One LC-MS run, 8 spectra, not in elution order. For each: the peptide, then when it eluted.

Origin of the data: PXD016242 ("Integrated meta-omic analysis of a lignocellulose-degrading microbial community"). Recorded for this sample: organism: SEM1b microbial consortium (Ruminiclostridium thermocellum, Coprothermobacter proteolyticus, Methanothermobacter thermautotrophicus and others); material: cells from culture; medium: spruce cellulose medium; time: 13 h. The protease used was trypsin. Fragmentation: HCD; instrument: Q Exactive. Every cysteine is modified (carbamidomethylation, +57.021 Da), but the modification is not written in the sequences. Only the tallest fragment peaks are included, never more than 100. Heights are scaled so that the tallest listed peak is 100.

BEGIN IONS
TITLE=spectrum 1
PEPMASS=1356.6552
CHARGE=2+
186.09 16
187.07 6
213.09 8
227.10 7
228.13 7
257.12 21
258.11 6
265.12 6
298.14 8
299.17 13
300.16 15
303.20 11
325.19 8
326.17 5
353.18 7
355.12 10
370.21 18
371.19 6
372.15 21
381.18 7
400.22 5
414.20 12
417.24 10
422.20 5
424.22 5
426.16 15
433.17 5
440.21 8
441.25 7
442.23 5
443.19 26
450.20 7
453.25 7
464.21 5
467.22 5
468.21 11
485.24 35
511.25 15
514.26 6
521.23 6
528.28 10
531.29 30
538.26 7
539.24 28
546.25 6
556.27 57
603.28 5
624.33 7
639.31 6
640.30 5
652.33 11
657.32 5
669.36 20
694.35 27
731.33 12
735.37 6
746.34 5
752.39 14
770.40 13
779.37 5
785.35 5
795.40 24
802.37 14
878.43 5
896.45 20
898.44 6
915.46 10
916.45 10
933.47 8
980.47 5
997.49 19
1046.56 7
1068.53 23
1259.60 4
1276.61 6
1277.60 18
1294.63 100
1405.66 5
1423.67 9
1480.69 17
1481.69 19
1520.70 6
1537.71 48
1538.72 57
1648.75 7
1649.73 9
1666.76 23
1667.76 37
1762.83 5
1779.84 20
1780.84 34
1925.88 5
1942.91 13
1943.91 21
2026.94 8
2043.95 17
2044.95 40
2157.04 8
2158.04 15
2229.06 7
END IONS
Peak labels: 303.20 y3; 417.24 y4; 531.29 y5; 694.35 y6; 795.40 y7; 896.45 y8; 997.49 y9; 1068.53 y10; 1294.63 y12; 1423.67 y13; 1480.69 y14; 1537.71 y15; 1666.76 y16; 1779.84 y17; 1942.91 y18; 2043.95 y19; 2157.04 y20; 187.07 b2; 300.16 b3; 414.20 b4; 485.24 b5; 556.27 b6; 669.36 b7; 770.40 b8; 933.47 b9; 1046.56 b10; 400.22 y4-NH3; 514.26 y5-NH3; 878.43 y8-H2O; 980.47 y9-NH3; 1276.61 y12-H2O; 1277.60 y12-NH3; 1405.66 y13-H2O; 1520.70 y15-NH3; 1648.75 y16-H2O; 1649.73 y16-NH3; 1762.83 y17-NH3; 1925.88 y18-NH3; 467.22 b5-H2O; 468.21 b5-NH3; 538.26 b6-H2O; 539.24 b6-NH3; 652.33 b7-NH3; 752.39 b8-H2O; 915.46 b9-H2O; 528.28 a6; 186.09 NA internal; 227.10 EP internal; 228.13 IN internal; 257.12 NAA internal; 265.12 TY internal; 298.14 PEA internal; 299.17 AIN internal; 370.21 AINA internal; 916.45 b9-H2O 13C; 1481.69 y14 13C; 1538.72 y15 13C; 1667.76 y16 13C; 1780.84 y17 13C; 1943.91 y18 13C; 2044.95 y19 13C; 2158.04 y20 13C
Interpretation: DAINAAITYLEGGEPEATTTYNNGVK, secure
Elution time: 52.3 minutes

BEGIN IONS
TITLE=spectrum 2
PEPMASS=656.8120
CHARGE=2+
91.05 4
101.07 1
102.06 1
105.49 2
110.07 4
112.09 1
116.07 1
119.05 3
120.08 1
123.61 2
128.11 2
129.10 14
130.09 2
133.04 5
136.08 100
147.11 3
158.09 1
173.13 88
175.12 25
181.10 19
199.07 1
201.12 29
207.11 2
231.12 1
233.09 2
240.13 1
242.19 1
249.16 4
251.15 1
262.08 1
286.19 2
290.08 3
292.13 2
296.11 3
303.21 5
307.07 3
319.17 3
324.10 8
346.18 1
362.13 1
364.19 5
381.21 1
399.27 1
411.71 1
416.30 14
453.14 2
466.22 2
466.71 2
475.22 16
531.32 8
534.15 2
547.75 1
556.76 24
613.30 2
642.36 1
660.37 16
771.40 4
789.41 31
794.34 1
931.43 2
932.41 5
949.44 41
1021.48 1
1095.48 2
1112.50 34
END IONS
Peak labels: 175.12 y1; 303.21 y2; 416.30 y3; 531.32 y4; 660.37 y5; 789.41 y6; 949.44 y7; 475.22 y7²⁺; 1112.50 y8; 556.76 y8²⁺; 613.30 y9²⁺; 201.12 b2; 364.19 b3; 158.09 y1-NH3; 286.19 y2-NH3; 399.27 y3-NH3; 642.36 y5-H2O; 771.40 y6-H2O; 931.43 y7-H2O; 932.41 y7-NH3; 466.22 y7-H2O²⁺; 466.71 y7-NH3²⁺; 1095.48 y8-NH3; 547.75 y8-H2O²⁺; 346.18 b3-H2O; 173.13 a2; 242.19 LK internal; 262.08 CE-CO internal; 290.08 CE internal; 296.11 YC-CO internal; 324.10 YC internal; 453.14 YCE internal; 534.15 CEED internal; 102.06 E immonium; 112.09 R-NH3 immonium; 133.04 C(cam) immonium; 136.08 Y immonium
Interpretation: SLYCEEDLKR, secure
Elution time: 12.8 minutes

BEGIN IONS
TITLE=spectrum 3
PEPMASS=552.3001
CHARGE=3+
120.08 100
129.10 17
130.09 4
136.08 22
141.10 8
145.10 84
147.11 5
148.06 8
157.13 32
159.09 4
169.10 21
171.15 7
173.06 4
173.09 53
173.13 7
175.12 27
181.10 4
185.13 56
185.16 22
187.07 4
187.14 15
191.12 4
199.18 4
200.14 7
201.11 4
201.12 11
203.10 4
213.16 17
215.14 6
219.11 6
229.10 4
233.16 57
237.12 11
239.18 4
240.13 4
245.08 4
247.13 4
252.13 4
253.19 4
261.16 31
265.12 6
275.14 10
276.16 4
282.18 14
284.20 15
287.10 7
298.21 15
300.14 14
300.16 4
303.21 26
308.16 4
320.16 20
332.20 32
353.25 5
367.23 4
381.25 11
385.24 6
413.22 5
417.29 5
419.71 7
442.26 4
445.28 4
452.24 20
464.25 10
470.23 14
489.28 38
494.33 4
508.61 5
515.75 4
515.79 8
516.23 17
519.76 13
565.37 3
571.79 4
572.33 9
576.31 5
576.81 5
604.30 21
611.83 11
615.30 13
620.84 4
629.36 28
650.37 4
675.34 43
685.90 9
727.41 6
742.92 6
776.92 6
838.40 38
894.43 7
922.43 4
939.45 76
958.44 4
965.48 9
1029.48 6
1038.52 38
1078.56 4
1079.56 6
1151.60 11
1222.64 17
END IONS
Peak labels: 175.12 y1; 303.21 y2; 489.28 y4; 604.30 y5; 675.34 y6; 838.40 y7; 419.71 y7²⁺; 939.45 y8; 470.23 y8²⁺; 1038.52 y9; 519.76 y9²⁺; 1151.60 y10; 576.31 y10²⁺; 1222.64 y11; 611.83 y11²⁺; 173.09 b2; 320.16 b3; 922.43 y8-NH3; 145.10 a2; 157.13 IA-CO internal; 173.06 DG internal; 173.13 VT-CO internal; 185.13 IA internal; 185.16 LV-CO internal; 187.07 AD internal; 191.12 AF-CO internal; 201.12 VT internal; 213.16 LV internal; 219.11 AF internal; 233.16 FI-CO internal; 237.12 TY-CO internal; 261.16 FI internal; 265.12 TY internal; 284.20 ALV internal; 298.21 IAL internal; 332.20 AFI internal; 385.24 ALVT internal; 445.28 FIAL internal; 120.08 F immonium; 136.08 Y immonium; 576.81 y10²⁺ 13C
Interpretation: TAFIALVTYADGEKR, secure
Likely co-fragmented peptide: MPAIVLADEVVGHM[+15.9949]R [z=3] - 229.10 b2; 300.14 b3; 413.22 b4; 516.23 y4; 615.30 y5; 958.44 y8; 1029.48 y9
Elution time: 29.9 minutes

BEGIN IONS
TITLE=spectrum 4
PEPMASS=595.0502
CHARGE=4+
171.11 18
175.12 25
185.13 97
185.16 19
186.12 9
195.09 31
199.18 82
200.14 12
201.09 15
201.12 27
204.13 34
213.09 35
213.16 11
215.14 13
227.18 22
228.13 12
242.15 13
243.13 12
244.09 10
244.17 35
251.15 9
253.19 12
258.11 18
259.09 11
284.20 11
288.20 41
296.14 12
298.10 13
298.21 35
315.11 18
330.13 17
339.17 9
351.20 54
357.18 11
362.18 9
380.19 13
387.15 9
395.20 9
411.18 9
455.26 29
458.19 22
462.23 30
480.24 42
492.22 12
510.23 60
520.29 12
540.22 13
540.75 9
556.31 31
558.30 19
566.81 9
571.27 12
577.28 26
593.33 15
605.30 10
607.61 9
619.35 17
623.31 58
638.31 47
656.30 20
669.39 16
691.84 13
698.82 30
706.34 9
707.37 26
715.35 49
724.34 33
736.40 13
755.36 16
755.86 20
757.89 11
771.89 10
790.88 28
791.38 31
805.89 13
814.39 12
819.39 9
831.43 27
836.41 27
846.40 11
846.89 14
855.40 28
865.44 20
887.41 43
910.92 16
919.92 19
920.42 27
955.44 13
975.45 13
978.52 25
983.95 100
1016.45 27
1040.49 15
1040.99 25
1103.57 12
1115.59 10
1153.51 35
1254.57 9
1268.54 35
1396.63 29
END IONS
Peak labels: 175.12 y1; 288.20 y2; 577.28 y4; 724.34 y5; 887.41 y6; 1016.45 y7; 1153.51 y8; 1268.54 y9; 1396.63 y10; 698.82 y10²⁺; 755.36 y11²⁺; 790.88 y12²⁺; 855.40 y13²⁺; 919.92 y14²⁺; 955.44 y15²⁺; 983.95 y16²⁺; 656.30 y16³⁺; 1040.49 y17²⁺; 185.13 b2; 298.21 b3; 846.40 y13-H2O²⁺; 846.89 y13-NH3²⁺; 910.92 y14-H2O²⁺; 242.15 IGA internal; 258.11 GAE internal; 284.20 LIG internal; 330.13 AEE internal; 387.15 GAEE internal; 510.23 KDHE internal; 755.86 y11²⁺ 13C; 791.38 y12²⁺ 13C; 920.42 y14²⁺ 13C; 1040.99 y17²⁺ 13C
Interpretation: LALIGAEEAIKDHEYFCEIR, secure
Elution time: 33.3 minutes

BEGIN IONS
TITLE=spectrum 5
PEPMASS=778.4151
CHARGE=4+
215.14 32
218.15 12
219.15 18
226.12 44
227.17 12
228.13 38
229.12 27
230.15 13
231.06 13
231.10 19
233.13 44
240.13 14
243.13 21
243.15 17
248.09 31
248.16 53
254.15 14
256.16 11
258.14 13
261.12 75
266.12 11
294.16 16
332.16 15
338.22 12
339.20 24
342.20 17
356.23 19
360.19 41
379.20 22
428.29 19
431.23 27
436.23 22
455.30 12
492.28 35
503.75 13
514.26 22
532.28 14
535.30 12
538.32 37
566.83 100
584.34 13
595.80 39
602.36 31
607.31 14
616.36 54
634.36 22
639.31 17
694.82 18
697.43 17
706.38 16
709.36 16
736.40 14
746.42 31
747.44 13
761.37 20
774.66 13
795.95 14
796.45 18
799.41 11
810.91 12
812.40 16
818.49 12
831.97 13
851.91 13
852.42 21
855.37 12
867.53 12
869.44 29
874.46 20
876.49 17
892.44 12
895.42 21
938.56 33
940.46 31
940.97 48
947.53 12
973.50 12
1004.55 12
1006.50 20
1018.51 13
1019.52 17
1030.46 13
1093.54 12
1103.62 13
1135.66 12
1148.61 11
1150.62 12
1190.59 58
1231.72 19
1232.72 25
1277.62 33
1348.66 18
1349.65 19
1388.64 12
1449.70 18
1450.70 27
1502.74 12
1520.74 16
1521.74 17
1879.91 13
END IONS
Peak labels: 248.16 y2; 379.20 y3; 492.28 y4; 607.31 y5; 706.38 y6; 869.44 y7; 1006.50 y8; 503.75 y8²⁺; 1093.54 y9; 1190.59 y10; 595.80 y10²⁺; 1277.62 y11; 639.31 y11²⁺; 1348.66 y12; 1449.70 y13; 1520.74 y14; 1879.91 y17; 940.46 y17²⁺; 1018.51 y19²⁺; 243.15 b2; 356.23 b3; 455.30 b4; 584.34 b5; 697.43 b6; 867.53 b8; 938.56 b9; 538.32 b10²⁺; 566.83 b11²⁺; 1231.72 b12; 616.36 b12²⁺; 746.42 b14²⁺; 795.95 b15²⁺; 230.15 y2-H2O; 852.42 y7-NH3; 1502.74 y14-H2O; 226.12 b2-NH3; 338.22 b3-H2O; 339.20 b3-NH3; 219.15 b4-H2O²⁺; 215.14 EI-CO internal; 228.13 NI internal; 229.12 VE internal; 233.13 PY-CO internal; 243.13 EI internal; 254.15 GVP internal; 261.12 PY internal; 266.12 AHG internal; 294.16 HGV internal; 342.20 IVE internal; 360.19 VPY internal; 431.23 PYVA internal; 532.28 PYVAT internal; 796.45 b15²⁺ 13C; 940.97 y17²⁺ 13C; 1232.72 b12 13C; 1450.70 y13 13C; 1521.74 y14 13C
Interpretation: KNIVEIVAAHGVPYVATASPSHYVDLMTK, secure
Elution time: 37.2 minutes

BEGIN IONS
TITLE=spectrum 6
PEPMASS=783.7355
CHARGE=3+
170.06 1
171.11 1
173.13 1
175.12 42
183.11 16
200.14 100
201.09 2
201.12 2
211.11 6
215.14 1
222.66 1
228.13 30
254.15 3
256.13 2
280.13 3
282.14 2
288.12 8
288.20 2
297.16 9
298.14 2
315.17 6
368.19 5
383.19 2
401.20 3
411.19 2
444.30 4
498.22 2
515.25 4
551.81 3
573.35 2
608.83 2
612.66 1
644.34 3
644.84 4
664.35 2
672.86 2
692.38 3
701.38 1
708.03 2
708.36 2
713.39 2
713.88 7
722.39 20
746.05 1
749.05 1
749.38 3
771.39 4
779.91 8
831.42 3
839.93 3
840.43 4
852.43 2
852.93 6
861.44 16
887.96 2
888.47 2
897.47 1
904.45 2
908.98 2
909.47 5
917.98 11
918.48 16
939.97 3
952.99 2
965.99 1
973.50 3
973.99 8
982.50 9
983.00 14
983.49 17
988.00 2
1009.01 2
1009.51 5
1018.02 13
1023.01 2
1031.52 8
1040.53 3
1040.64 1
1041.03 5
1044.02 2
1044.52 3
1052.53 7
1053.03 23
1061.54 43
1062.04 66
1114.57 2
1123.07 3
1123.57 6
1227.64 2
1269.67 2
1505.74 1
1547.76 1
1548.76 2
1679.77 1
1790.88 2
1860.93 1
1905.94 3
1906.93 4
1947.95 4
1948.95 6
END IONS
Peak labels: 175.12 y1; 444.30 y3; 222.66 y3²⁺; 573.35 y4; 551.81 y8²⁺; 608.83 y9²⁺; 672.86 y10²⁺; 722.39 y11²⁺; 779.91 y12²⁺; 861.44 y13²⁺; 917.98 y14²⁺; 982.50 y15²⁺; 1018.02 y16²⁺; 1061.54 y17²⁺; 708.03 y17³⁺; 228.13 b2; 315.17 b3; 515.25 b5; 664.35 y10-NH3²⁺; 713.39 y11-H2O²⁺; 713.88 y11-NH3²⁺; 771.39 y12-NH3²⁺; 852.43 y13-H2O²⁺; 852.93 y13-NH3²⁺; 908.98 y14-H2O²⁺; 909.47 y14-NH3²⁺; 973.50 y15-H2O²⁺; 973.99 y15-NH3²⁺; 1009.01 y16-H2O²⁺; 1009.51 y16-NH3²⁺; 1052.53 y17-H2O²⁺; 1053.03 y17-NH3²⁺; 211.11 b2-NH3; 297.16 b3-H2O; 298.14 b3-NH3; 368.19 b4-H2O; 498.22 b5-NH3; 200.14 a2; 173.13 IS-CO internal; 183.11 IS-H2O internal; 201.09 AE internal; 201.12 IS internal; 288.12 SAE internal; 401.20 ISAE internal; 708.36 y17³⁺ 13C; 918.48 y14²⁺ 13C; 983.00 y15²⁺ 13C; 1062.04 y17²⁺ 13C
Interpretation: NISAELYDVQNPFREELRR, secure
Elution time: 29.5 minutes

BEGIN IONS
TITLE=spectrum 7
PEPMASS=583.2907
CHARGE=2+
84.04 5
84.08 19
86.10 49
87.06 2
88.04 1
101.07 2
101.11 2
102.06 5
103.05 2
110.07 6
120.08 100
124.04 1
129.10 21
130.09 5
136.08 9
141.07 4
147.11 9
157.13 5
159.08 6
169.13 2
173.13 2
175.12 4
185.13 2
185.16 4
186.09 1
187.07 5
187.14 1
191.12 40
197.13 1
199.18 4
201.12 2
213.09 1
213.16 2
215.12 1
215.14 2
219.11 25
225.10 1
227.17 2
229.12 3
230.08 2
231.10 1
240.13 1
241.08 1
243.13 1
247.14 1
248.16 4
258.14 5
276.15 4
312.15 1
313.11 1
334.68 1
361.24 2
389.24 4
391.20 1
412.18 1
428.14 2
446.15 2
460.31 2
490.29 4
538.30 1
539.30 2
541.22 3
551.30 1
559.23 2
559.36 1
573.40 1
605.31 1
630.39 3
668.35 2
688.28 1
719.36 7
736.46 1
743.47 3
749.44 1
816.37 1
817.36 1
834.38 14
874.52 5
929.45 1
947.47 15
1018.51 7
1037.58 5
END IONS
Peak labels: 147.11 y1; 276.15 y2; 389.24 y3; 490.29 y4; 605.31 y5; 719.36 y6; 834.38 y7; 947.47 y8; 1018.51 y9; 219.11 b2; 129.10 y1-H2O; 130.09 y1-NH3; 258.14 y2-H2O; 816.37 y7-H2O; 817.36 y7-NH3; 929.45 y8-H2O; 191.12 a2; 157.13 AL-CO internal; 185.13 AL internal; 187.14 TL-CO internal; 197.13 TL-H2O internal; 201.12 LD-CO internal; 215.14 TL internal; 229.12 LD internal; 230.08 DN internal; 243.13 LE internal; 446.15 DNDT internal; 84.04 E-H2O immonium; 84.08 K-NH3 immonium; 86.10 L/I immonium; 87.06 N immonium; 88.04 D immonium; 101.11 K immonium; 102.06 E immonium; 120.08 F immonium
Interpretation: FALDNDTLEK, secure
Likely co-fragmented peptide: GEENYLVITK [z=2] - 187.07 b2; 248.16 y2; 361.24 y3; 460.31 y4; 573.40 y5; 736.46 y6
Elution time: 20.6 minutes

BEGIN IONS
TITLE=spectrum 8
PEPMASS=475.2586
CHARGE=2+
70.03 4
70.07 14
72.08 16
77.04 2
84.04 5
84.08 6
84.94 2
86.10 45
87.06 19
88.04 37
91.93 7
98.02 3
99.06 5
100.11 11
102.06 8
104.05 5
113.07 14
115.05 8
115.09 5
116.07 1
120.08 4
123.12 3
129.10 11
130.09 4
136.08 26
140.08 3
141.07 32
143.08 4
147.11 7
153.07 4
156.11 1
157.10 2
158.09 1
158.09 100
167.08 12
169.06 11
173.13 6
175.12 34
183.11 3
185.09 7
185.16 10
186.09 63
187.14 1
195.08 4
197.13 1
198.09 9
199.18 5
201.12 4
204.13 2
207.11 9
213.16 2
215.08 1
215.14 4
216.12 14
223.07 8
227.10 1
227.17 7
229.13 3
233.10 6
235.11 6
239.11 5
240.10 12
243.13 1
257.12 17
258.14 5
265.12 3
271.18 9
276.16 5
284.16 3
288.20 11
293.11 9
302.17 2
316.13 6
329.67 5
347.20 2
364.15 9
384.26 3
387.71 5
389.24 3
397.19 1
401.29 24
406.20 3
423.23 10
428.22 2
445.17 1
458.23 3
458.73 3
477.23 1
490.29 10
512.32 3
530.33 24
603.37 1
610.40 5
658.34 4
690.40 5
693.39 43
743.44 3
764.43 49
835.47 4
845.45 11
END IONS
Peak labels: 175.12 y1; 288.20 y2; 401.29 y3; 530.33 y4; 693.39 y5; 347.20 y5²⁺; 764.43 y6; 835.47 y7; 186.09 b2; 257.12 b3; 271.18 y2-NH3; 384.26 y3-NH3; 512.32 y4-H2O; 169.06 b2-NH3; 239.11 b3-H2O; 240.10 b3-NH3; 87.06 a1; 158.09 a2; 229.13 a3; 115.09 AA-CO internal; 143.08 AA internal; 199.18 II-CO internal; 207.11 AY-CO internal; 215.14 EI-CO internal; 227.17 II internal; 235.11 AY internal; 243.13 EI internal; 265.12 YE-CO internal; 293.11 YE internal; 364.15 AYE internal; 406.20 YEI internal; 477.23 AYEI internal; 84.04 E-H2O immonium; 86.10 L/I immonium; 102.06 E immonium; 136.08 Y immonium
Interpretation: NAAYEIIR, secure
Elution time: 17.4 minutes